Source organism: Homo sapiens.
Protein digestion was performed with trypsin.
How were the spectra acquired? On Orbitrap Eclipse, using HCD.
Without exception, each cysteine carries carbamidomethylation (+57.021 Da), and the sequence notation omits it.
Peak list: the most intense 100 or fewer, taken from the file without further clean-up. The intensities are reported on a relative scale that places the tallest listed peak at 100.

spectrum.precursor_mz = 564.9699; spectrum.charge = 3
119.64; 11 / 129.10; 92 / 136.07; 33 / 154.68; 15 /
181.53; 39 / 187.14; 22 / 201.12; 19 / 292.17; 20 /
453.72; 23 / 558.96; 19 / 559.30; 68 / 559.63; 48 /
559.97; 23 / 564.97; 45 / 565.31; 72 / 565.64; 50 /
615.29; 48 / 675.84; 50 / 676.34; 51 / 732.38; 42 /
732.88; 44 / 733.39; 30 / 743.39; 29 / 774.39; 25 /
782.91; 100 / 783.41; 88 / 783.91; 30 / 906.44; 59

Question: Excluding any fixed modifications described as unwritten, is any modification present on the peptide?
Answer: No, none.

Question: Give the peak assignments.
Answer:
ion	m/z
y12++	782.91
y12++ 13C	783.41
prec+++ 13C	565.31
prec-NH3+++	559.30
y6+	906.44
y10++ 13C	676.34
prec+++ 13C2	565.64
y10++	675.84
y4+	615.29
prec+++	564.97
y11++ 13C	732.88
y11++	732.38
imm Y	136.07
y11++ 13C2	733.39
y12++ 13C2	783.91
y5+	743.39
y12-NH3++	774.39
y6++	453.72
int. YK	292.17
prec-H2O+++	558.96

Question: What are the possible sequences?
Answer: KTLTETIYKNYYR
Probability: 99%

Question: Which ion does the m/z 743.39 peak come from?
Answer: What appears at m/z 743.39 is y5+, namely the last 5 residues (KNYYR), charge 1+.

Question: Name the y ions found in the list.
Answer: y4, y5, y6, y10, y11 and y12.

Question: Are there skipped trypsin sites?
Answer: Missed cleavage count: 2; located after K1 and K9.